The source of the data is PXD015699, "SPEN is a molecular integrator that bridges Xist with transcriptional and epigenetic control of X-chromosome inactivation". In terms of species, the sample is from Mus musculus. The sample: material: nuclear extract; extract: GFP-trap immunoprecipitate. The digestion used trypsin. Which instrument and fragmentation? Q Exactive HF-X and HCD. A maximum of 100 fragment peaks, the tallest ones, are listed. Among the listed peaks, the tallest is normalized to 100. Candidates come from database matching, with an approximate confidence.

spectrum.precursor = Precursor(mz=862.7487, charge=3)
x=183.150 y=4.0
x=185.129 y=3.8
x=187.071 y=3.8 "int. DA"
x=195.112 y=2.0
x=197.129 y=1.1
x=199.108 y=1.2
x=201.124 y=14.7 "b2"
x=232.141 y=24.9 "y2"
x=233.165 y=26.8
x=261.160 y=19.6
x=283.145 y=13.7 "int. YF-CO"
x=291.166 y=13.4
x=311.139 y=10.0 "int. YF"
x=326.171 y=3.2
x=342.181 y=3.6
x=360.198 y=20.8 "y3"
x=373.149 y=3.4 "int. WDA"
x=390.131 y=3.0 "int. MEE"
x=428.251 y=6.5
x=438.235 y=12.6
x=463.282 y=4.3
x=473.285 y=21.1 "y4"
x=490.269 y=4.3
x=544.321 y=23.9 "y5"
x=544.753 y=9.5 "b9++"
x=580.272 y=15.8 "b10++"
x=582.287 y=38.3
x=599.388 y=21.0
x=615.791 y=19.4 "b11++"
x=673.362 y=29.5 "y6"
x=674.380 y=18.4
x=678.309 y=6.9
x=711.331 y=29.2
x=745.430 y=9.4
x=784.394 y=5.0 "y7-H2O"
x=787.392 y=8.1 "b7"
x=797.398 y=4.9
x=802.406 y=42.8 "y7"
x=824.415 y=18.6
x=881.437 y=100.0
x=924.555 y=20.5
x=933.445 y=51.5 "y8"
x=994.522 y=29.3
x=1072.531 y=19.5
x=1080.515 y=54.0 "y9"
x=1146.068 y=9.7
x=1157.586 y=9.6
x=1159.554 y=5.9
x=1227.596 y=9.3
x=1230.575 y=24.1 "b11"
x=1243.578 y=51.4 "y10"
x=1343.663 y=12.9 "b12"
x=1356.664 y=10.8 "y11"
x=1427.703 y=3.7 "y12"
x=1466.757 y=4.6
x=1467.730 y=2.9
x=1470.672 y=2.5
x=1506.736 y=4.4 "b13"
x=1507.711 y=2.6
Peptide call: SISDKQQWDAAIYFMEEALQGR - 0.99
Modified residues: none | Chemical formula: C114H172N30O37S | Calculated mass: 2585.2220 Da | Error: +0.9 ppm | Explained intensity: 51% | Bond coverage: 14 of 21 | Stretches of unproven order: S1-I2, S3-Q7, W8-D9, G21-R22
Probably co-isolated: ALKDFVASIDATYAKQYEEFYIGLEGSFGSK (4+), giving 185.129 b2; 291.166 y3; 428.251 b4; 438.235 y4; 582.287 y6; 711.331 y7; 824.415 y8; 881.437 y9; 994.522 y10; 1157.586 y11; 1466.757 b14